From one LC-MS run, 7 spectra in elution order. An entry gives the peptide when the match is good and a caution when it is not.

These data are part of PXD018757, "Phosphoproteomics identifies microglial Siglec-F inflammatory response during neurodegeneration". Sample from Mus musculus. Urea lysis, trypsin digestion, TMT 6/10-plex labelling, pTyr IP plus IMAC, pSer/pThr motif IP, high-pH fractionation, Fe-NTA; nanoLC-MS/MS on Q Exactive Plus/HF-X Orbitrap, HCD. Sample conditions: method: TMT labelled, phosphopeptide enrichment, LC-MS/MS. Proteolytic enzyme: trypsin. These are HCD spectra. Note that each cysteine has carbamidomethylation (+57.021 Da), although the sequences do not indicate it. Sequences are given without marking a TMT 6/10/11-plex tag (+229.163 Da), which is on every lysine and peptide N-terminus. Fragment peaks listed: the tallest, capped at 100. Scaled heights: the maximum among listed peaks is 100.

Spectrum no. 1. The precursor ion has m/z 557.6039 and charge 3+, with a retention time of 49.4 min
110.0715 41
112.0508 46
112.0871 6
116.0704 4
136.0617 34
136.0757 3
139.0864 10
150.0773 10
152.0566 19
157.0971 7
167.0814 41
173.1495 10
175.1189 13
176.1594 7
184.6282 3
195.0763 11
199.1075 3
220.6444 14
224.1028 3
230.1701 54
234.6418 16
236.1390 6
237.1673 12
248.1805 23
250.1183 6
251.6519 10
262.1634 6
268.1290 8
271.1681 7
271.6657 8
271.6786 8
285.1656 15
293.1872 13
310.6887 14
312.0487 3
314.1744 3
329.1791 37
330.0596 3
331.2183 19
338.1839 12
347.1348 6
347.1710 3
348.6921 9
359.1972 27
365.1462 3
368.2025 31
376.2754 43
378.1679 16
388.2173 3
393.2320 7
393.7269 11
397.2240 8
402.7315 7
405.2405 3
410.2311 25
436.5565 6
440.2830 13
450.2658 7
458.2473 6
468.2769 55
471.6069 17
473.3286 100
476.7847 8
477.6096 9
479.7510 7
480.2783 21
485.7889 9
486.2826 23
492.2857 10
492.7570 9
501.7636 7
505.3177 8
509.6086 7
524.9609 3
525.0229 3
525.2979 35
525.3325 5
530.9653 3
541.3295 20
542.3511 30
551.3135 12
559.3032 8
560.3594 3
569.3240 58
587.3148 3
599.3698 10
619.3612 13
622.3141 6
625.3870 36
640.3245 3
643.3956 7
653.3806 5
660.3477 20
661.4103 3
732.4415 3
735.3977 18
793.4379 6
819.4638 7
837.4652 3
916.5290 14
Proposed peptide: THTPS[+79.9663]PTS[+79.9663]PK 99%
Fragment assignments: 376.2754 y1, 473.3286 y2, 237.1673 y2++, 640.3245 y3, 331.2183 b1, 468.2769 b2, 234.6418 b2++, 569.3240 b3, 285.1656 b3++, 542.3511 y3-H3PO4, 622.3141 y3-H2O, 271.6786 y3-H3PO4++, 643.3956 y4-H3PO4, 450.2658 b2-H2O, 551.3135 b3-H2O, 735.3977 b5-H3PO4, 368.2025 b5-H3PO4++, 440.2830 a2, 541.3295 a3, 110.0715 H immonium, 230.1701 whole tag

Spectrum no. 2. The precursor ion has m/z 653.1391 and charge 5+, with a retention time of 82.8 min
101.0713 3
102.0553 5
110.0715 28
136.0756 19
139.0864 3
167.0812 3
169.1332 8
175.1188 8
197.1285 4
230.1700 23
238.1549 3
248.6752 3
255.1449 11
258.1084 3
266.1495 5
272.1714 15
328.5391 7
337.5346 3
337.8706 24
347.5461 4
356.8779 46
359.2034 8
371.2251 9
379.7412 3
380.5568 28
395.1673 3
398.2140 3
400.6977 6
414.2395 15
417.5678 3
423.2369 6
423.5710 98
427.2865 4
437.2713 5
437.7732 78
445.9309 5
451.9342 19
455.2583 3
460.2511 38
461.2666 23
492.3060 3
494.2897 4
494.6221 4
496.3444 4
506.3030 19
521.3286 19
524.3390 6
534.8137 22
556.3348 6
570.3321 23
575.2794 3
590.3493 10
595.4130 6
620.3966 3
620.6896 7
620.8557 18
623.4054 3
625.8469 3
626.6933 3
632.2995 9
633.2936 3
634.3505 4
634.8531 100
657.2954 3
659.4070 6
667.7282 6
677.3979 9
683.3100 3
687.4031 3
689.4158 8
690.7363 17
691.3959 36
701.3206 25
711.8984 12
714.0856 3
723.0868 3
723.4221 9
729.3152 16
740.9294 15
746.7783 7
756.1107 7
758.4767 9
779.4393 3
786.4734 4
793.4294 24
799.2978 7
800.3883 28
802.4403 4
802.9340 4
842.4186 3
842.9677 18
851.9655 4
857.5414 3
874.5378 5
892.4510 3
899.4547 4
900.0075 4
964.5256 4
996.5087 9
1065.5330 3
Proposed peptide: AKTDHGAEIVYKS[+79.9663]PVVS[+79.9663]GDTSPR 90%; else AKTDHGAEIVY[+79.9663]KSPVVS[+79.9663]GDTSPR 5%
Too few site-determining ions to place the modification firmly.
Fragment assignments (first sequence): 175.1188 y1, 272.1714 y2, 359.2034 y3, 460.2511 y4, 575.2794 y5, 632.2995 y6, 799.2978 y7, 874.5378 b4, 437.7732 b4++, 506.3030 b5++, 337.8706 b5+++, 534.8137 b6++, 356.8779 b6+++, 570.3321 b7++, 380.5568 b7+++, 634.8531 b8++, 423.5710 b8+++, 691.3959 b9++, 461.2666 b9+++, 740.9294 b10++, 494.2897 b10+++, 667.7282 b12+++, 255.1449 y2-NH3, 701.3206 y7-H3PO4, 800.3883 y8-H3PO4, 400.6977 y8-H3PO4++, 899.4547 y9-H3PO4, 996.5087 y10-H3PO4, 842.4186 y13-H3PO4++, 625.8469 b8-H2O++, 169.1332 int. PV-CO, 197.1285 int. PV, 258.1084 int. GAE, 395.1673 int. HGAE, 521.3286 int. YK, 620.3966 int. VYK, 102.0553 E immonium, 110.0715 H immonium, 136.0756 Y immonium, 230.1700 whole tag, 494.6221 b10+++ 13C

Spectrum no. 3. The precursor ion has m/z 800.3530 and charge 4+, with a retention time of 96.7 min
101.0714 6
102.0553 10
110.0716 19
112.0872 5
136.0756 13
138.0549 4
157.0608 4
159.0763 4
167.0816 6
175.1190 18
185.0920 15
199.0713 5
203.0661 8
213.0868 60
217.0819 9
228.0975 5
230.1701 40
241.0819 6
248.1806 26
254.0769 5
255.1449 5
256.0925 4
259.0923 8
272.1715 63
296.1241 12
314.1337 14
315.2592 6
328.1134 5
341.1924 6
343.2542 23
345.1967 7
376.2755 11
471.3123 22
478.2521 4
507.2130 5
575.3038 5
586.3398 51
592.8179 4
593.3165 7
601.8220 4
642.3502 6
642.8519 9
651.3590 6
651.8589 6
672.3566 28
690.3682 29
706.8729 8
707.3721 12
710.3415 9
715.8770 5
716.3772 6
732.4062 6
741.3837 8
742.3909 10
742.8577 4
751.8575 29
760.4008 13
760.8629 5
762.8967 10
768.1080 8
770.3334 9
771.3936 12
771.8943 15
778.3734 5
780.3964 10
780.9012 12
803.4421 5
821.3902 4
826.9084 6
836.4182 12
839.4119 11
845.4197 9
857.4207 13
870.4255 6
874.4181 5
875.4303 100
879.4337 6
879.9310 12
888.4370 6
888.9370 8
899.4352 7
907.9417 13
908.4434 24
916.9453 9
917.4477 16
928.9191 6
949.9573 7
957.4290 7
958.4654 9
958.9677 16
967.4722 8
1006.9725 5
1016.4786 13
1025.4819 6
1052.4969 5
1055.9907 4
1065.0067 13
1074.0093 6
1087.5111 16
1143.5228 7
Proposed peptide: LQDSSDPDT[+79.9663]GSEEEVSSRLSPPHS[+79.9663]PR 75%; else LQDSSDPDT[+79.9663]GSEEEVSSRLS[+79.9663]PPHSPR 10%; else LQDSSDPDTGS[+79.9663]EEEVSSRLSPPHS[+79.9663]PR 10%
Too few site-determining ions to place the modification firmly.
Fragment assignments (first sequence): 175.1190 y1, 272.1715 y2, 770.3334 y6, 343.2542 b1, 471.3123 b2, 586.3398 b3, 760.4008 b5, 875.4303 b6, 1087.5111 b8, 255.1449 y2-NH3, 341.1924 y3-H3PO4, 478.2521 y4-H3PO4, 575.3038 y5-H3PO4, 672.3566 y6-H3PO4, 601.8220 y11-H3PO4++, 651.3590 y12-H3PO4++, 715.8770 y13-H3PO4++, 780.3964 y14-H3PO4++, 888.4370 y16-H3PO4++, 928.9191 y16-NH3++, 916.9453 y17-H3PO4++, 957.4290 y17-NH3++, 742.3909 b5-H2O, 857.4207 b6-H2O, 315.2592 a1, 732.4062 a5, 328.1134 int. DPD, 101.0714 Q immonium, 102.0553 E immonium, 110.0716 H immonium, 112.0872 R-NH3 immonium, 230.1701 whole tag, 651.8589 y12-H3PO4++ 13C, 716.3772 y13-H3PO4++ 13C, 780.9012 y14-H3PO4++ 13C, 888.9370 y16-H3PO4++ 13C, 917.4477 y17-H3PO4++ 13C

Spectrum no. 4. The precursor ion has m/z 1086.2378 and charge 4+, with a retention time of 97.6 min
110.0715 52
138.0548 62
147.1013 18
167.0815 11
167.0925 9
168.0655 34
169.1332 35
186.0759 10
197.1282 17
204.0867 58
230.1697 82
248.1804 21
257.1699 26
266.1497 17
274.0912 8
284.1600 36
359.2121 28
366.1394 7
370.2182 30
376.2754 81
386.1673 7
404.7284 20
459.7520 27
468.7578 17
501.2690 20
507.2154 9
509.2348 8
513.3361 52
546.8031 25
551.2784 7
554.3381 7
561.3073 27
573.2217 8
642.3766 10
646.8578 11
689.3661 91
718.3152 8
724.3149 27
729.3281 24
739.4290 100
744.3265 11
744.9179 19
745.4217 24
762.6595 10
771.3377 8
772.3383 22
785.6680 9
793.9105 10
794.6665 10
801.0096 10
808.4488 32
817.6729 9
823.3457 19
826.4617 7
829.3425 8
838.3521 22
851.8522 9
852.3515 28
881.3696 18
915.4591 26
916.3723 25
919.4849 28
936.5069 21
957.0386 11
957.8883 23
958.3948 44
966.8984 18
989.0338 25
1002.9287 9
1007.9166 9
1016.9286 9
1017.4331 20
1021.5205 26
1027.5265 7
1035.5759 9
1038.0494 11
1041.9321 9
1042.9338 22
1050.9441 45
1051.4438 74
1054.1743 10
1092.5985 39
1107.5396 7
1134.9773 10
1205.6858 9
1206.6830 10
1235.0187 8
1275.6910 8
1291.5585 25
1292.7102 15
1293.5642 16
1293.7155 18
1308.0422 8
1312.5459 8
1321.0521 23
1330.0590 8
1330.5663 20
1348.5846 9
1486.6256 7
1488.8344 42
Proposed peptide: ETTQPETCDGHGCETVS[+79.9663]PSNSATPVSLGVQS[+79.9663]PEHK 75%; else ETTQPETCDGHGCETVSPSNSAT[+79.9663]PVSLGVQS[+79.9663]PEHK 10%; else ETTQPETCDGHGCETVSPSNS[+79.9663]ATPVSLGVQS[+79.9663]PEHK 5%
Too few site-determining ions to place the modification firmly.
Fragment assignments (first sequence): 376.2754 y1, 513.3361 y2, 257.1699 y2++, 642.3766 y3, 739.4290 y4, 370.2182 y4++, 793.9105 y12++, 359.2121 b1, 561.3073 b3, 689.3661 b4, 915.4591 b6, 1291.5585 b9, 1348.5846 b10, 851.8522 b13++, 916.3723 b14++, 966.8984 b15++, 808.4488 y5-H3PO4, 404.7284 y5-H3PO4++, 936.5069 y6-H3PO4, 468.7578 y6-H3PO4++, 509.2348 y6-NH3++, 1035.5759 y7-H3PO4, 1092.5985 y8-H3PO4, 546.8031 y8-H3PO4++, 1205.6858 y9-H3PO4, 1292.7102 y10-H3PO4, 646.8578 y10-H3PO4++, 1488.8344 y12-H3PO4, 744.9179 y12-H3PO4++, 1330.5663 b10-H2O, 957.8883 b15-H2O++, 1007.9166 b16-NH3++, 1050.9441 b17-H3PO4++, 169.1332 int. PV-CO, 197.1282 int. PV, 266.1497 int. PVS-H2O, 284.1600 int. PVS, 386.1673 int. PSNS, 110.0715 H immonium, 230.1697 whole tag, 745.4217 y12-H3PO4++ 13C, 958.3948 b15-H2O++ 13C, 1051.4438 b17-H3PO4++ 13C, 1206.6830 y9-H3PO4 13C, 1293.7155 y10-H3PO4 13C

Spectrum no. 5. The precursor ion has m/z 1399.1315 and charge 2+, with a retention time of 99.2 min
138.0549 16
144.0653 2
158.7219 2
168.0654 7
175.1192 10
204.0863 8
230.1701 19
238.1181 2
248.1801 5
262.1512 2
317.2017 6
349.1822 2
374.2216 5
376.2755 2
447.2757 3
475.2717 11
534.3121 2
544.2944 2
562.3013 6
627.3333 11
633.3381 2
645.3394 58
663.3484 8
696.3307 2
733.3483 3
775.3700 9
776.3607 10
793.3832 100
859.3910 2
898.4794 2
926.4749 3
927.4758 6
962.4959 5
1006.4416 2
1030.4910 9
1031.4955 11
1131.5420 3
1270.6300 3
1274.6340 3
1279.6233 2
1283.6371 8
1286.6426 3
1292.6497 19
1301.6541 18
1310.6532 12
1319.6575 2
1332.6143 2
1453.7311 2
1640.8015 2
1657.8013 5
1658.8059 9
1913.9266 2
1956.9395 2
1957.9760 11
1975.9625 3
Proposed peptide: SGTSTPTTPGS[+79.9663]TAITPGT[+79.9663]PPSYSSR 35%; else SGTSTPTTPGST[+79.9663]AITPGT[+79.9663]PPSYSSR 25%; else SGTSTPTT[+79.9663]PGSTAITPGT[+79.9663]PPSYSSR 15%; else SGTSTPT[+79.9663]TPGSTAITPGT[+79.9663]PPSYSSR 5%
Too few site-determining ions to place the modification firmly.
Fragment assignments (first sequence): 175.1192 y1, 262.1512 y2, 349.1822 y3, 696.3307 y6, 793.3832 y7, 317.2017 b1, 374.2216 b2, 475.2717 b3, 562.3013 b4, 663.3484 b5, 962.4959 b8, 775.3700 y7-H2O, 776.3607 y7-NH3, 1030.4910 y10-H3PO4, 1131.5420 y11-H3PO4, 544.2944 b4-H2O, 645.3394 b5-H2O, 1286.6426 b12-H3PO4, 447.2757 a3, 230.1701 whole tag, 1031.4955 y10-H3PO4 13C

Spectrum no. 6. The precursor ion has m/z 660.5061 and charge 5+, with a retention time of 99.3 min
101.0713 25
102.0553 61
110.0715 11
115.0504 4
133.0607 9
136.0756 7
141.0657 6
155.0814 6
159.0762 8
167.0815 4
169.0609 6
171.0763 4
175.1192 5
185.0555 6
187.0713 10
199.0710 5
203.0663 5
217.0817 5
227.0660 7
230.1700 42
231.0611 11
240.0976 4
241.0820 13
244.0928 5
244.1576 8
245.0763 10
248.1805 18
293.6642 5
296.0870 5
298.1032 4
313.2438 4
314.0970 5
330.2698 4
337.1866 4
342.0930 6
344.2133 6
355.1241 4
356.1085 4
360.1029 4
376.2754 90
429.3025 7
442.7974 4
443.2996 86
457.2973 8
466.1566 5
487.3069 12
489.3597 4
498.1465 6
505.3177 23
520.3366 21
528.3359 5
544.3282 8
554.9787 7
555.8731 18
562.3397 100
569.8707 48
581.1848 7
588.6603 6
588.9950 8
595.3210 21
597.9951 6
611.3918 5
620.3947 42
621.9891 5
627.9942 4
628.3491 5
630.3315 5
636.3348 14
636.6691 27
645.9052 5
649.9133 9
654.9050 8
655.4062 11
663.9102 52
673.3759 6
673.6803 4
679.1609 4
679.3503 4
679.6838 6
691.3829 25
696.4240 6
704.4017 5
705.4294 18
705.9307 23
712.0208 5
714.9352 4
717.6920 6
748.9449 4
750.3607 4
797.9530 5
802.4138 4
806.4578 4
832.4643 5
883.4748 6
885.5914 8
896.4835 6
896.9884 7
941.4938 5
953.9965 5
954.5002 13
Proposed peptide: NLAKPGVTS[+79.9663]TSDS[+79.9663]EDEDDQEGEK 45%; else NLAKPGVTST[+79.9663]SDS[+79.9663]EDEDDQEGEK 20%; else NLAKPGVT[+79.9663]STSDS[+79.9663]EDEDDQEGEK 20%
Too few site-determining ions to place the modification firmly.
Fragment assignments (first sequence): 376.2754 y1, 505.3177 y2, 562.3397 y3, 691.3829 y4, 344.2133 b1, 457.2973 b2, 528.3359 b3, 885.5914 b4, 443.2996 b4++, 520.3366 b6++, 569.8707 b7++, 620.3947 b8++, 487.3069 y2-H2O, 244.1576 y2-H2O++, 544.3282 y3-H2O, 673.3759 y4-H2O, 337.1866 y4-H2O++, 802.4138 y5-NH3, 611.3918 b8-H2O++, 654.9050 b9-H3PO4++, 705.4294 b10-H3PO4++, 748.9449 b11-H3PO4++, 806.4578 b12-H3PO4++, 429.3025 a2, 155.0814 int. PG, 159.0762 int. EG-CO, 169.0609 int. EG-H2O, 185.0555 int. SD-H2O, 187.0713 int. EG, 203.0663 int. SD, 217.0817 int. ED-CO, 227.0660 int. ED-H2O, 231.0611 int. DD, 244.0928 int. DQ, 245.0763 int. ED, 342.0930 int. DED-H2O, 360.1029 int. DED, 101.0713 Q immonium, 102.0553 E immonium, 230.1700 whole tag, 655.4062 b9-H3PO4++ 13C, 705.9307 b10-H3PO4++ 13C

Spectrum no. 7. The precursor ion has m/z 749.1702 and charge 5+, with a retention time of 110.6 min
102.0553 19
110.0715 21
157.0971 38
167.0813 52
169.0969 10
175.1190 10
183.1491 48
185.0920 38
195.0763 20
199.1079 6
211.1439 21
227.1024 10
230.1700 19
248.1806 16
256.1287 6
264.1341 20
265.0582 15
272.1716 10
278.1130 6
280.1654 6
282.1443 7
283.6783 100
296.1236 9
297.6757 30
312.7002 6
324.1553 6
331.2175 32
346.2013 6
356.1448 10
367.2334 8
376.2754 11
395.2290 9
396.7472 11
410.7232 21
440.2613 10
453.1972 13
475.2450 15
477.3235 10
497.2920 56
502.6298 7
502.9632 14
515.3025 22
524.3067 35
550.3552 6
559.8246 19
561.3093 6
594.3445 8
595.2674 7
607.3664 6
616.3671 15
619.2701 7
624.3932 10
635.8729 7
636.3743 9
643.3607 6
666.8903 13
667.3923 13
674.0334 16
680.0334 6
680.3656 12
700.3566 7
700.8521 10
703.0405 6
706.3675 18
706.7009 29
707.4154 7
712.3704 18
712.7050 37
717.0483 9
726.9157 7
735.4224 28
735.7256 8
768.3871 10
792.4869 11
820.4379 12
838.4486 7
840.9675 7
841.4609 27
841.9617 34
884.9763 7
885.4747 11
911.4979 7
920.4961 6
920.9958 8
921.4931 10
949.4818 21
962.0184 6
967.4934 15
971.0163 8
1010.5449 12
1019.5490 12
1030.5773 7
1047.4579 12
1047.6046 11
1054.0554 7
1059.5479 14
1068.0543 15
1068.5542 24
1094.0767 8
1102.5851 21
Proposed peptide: TPS[+79.9663]PPEEPS[+79.9663]PLPSPTASPNHTLAPASPAPVRPR 35%; else TPS[+79.9663]PPEEPSPLPS[+79.9663]PTASPNHTLAPASPAPVRPR 30%; else TPS[+79.9663]PPEEPSPLPSPTAS[+79.9663]PNHTLAPASPAPVRPR 25%
Too few site-determining ions to place the modification firmly.
Fragment assignments (first sequence): 175.1190 y1, 272.1716 y2, 624.3932 y5, 312.7002 y5++, 792.4869 y7, 396.7472 y7++, 440.2613 y8++, 1047.6046 y10, 524.3067 y10++, 559.8246 y11++, 616.3671 y12++, 666.8903 y13++, 735.4224 y14++, 840.9675 y16++, 331.2175 b1, 595.2674 b3, 1047.4579 b7, 607.3664 y5-NH3, 1030.5773 y10-NH3, 515.3025 y10-H2O++, 962.0184 y19-NH3++, 1010.5449 y20-NH3++, 1054.0554 y21-NH3++, 1102.5851 y22-NH3++, 497.2920 b3-H3PO4, 594.3445 b4-H3PO4, 820.4379 b6-H3PO4, 949.4818 b7-H3PO4, 256.1287 int. ASP, 264.1341 int. PSP-H2O, 282.1443 int. PSP, 324.1553 int. PPE, 356.1448 int. PEE, 395.2290 int. PLPS, 453.1972 int. PPEE, 102.0553 E immonium, 110.0715 H immonium, 230.1700 whole tag, 667.3923 y13++ 13C